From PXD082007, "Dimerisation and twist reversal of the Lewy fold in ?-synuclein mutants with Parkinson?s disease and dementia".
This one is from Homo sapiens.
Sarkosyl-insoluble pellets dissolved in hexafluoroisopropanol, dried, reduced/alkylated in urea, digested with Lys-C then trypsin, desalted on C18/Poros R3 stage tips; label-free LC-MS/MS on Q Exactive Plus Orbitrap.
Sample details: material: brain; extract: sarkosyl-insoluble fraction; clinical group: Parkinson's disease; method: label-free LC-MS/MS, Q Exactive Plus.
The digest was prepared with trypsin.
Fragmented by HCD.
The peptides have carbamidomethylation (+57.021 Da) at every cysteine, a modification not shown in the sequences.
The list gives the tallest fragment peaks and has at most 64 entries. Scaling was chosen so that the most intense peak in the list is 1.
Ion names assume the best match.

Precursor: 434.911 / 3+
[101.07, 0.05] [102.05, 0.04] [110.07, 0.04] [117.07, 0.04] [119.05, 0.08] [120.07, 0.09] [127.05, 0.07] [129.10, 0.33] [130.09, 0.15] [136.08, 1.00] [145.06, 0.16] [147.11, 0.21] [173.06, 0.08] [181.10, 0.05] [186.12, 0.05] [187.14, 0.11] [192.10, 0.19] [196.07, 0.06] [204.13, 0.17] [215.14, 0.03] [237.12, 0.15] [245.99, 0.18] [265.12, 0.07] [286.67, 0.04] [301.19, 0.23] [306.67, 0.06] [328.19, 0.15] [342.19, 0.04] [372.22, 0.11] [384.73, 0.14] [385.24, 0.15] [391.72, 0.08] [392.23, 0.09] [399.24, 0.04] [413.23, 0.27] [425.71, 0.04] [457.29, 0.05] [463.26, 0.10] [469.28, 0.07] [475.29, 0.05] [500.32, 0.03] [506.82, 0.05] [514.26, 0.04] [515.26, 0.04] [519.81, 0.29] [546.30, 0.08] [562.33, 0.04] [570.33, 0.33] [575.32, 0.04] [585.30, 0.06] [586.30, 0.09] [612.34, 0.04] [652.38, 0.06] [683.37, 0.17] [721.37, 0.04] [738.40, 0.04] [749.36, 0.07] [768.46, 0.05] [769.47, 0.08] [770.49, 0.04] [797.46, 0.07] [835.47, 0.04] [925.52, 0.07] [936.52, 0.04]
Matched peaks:
| m/z | ion |
|---|---|
| 147.11 | y1 |
| 204.13 | y2 |
| 372.22 | y4 |
| 469.28 | y5 |
| 570.33 | y6 |
| 797.46 | y8 |
| 399.24 | y8(2+) |
| 925.52 | y9 |
| 463.26 | y9(2+) |
| 519.81 | y10(2+) |
| 265.12 | b2 |
| 129.10 | y1-H2O |
| 130.09 | y1-NH3 |
| 186.12 | y2-H2O |
| 237.12 | a2 |
| 187.14 | internal TL-CO |
| 215.14 | internal TL |
| 101.07 | Q immonium |
| 136.08 | Y immonium |
Best hit: YTLQARTPPAGK (prob. 99%)
Molecular formula: C58H95N17O17 | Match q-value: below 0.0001